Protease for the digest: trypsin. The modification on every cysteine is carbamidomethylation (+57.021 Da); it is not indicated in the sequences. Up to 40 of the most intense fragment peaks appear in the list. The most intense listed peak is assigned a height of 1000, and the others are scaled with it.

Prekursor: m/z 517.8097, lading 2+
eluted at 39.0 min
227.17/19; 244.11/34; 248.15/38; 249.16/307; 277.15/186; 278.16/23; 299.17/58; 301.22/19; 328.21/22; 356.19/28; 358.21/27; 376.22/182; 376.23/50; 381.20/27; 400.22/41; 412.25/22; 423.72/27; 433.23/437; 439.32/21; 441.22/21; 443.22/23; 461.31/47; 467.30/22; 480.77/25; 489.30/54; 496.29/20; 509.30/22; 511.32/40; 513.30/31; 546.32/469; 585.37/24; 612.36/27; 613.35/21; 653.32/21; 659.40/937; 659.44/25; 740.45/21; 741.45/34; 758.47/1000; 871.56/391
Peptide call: YLVLIGQTK
Certainty: high
Intensity explained: 88%
Labelled peaks: 227.17 internal LI, 248.15 y(2), 249.16 a(2), 277.15 b(2), 299.17 internal IGQ, 358.21 b(3)-H2O, 376.22 b(3), 400.22 internal IGQT, 433.23 y(4), 439.32 internal LVLI, 461.31 a(4), 489.30 b(4), 509.30 prec-NH3++, 546.32 y(5), 659.40 b(6), 740.45 y(7)-H2O, 758.47 y(7), 871.56 y(8)